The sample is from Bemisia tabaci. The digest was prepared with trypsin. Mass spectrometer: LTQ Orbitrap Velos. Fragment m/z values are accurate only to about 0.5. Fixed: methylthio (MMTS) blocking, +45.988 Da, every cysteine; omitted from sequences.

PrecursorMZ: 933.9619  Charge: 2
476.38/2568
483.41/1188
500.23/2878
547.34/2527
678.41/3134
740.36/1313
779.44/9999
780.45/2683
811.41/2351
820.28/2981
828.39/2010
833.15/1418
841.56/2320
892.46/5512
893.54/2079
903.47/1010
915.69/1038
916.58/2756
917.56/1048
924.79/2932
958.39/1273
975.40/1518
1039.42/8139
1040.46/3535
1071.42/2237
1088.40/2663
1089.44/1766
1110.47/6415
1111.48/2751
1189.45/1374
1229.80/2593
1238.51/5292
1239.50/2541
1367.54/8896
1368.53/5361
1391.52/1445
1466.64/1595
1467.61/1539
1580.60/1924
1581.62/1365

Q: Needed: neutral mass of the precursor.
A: The value is 1865.909 Da, the product of (m/z − 1.00728) and 2.

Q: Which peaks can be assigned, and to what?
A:
476.38	y4
547.34	y5
678.41	y6
779.44	y7
892.46	y8
1039.42	y9
1110.47	y10
1238.51	y11
1367.54	y12
1466.64	y13
1580.60	y14
841.56	y15^2
500.23	b5
828.39	b8
975.40	b9
1088.40	b10
1189.45	b11
1391.52	b13
740.36	b7-17
811.41	b8-17
958.39	b9-17
1071.42	b10-17
924.79	precursor-18^2
780.45	y7+i
893.54	y8+i
1040.46	y9+i
1089.44	b10+i
1111.48	y10+i
1239.50	y11+i
1368.53	y12+i
1467.61	y13+i
1581.62	y14+i

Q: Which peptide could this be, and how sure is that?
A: NATNVEQAFITMASEIK [highly likely, 90%]

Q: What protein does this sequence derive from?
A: Ras-related protein Rab-1A (BEMITA_LOCUS10256, A0A9P0C637), residues 154 to 170.

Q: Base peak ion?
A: The annotation at m/z 779.44 is y7, which stands for the last 7 residues (TMASEIK), charge 1+.